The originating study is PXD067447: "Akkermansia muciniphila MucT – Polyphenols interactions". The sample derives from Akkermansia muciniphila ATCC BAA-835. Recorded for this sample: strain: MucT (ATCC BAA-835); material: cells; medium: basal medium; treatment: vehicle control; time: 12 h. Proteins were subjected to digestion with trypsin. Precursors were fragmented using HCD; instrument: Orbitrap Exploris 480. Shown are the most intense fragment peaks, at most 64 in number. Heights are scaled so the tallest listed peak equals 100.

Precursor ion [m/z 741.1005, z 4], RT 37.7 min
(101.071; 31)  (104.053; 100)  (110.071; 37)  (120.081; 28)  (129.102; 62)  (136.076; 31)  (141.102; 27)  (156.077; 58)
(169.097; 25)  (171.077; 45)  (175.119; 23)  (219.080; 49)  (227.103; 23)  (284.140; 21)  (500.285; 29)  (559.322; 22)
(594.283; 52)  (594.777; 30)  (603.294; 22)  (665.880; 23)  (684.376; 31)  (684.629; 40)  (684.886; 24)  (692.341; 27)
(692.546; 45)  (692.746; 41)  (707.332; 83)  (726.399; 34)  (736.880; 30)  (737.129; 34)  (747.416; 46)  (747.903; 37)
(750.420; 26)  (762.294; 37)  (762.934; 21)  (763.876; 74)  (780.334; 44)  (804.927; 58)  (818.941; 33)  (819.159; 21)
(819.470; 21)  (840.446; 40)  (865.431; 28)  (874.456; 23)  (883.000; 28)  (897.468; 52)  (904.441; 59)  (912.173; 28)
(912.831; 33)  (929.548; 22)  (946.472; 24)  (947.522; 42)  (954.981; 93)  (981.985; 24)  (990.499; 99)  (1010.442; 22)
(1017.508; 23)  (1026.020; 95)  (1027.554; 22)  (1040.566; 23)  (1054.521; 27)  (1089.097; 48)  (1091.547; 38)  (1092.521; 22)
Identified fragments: 175.119 y1 +R, 559.322 y5, 929.548 y8 +EKI, 665.880 y12(2+), 747.416 y13(2+) +Y, 804.927 y14(2+) +D, 840.446 y15(2+) +A, 897.468 y16(2+) +N, 954.981 y17(2+) +D, 990.499 y18(2+) +A, 1026.020 y19(2+) +A, 1091.547 y20(2+) +M, 780.334 b8, 946.472 y17-NH3(2+), 981.985 y18-NH3(2+), 1017.508 y19-NH3(2+), 101.071 a1, 104.053 immonium M, 120.081 immonium F, 136.076 immonium Y
Peptide call: QSTMGFGAMAADNADYAAMKEKILEAAR
Match confidence: 90%
Also possible: none close
Modified residues: none; Molecular formula: C125H201N35O42S3; Error: -3.4 ppm; Explained intensity: 37%; Bond coverage: 12 of 27; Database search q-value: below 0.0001; Protein match: ATPase AAA-2 domain protein (Amuc_0059, B2ULB6); Location: 697-724; Precursor neutral mass: 2960.373 Da; Stretches of unproven order: Q1-A8, A17-K20, E21-I23, L24-A27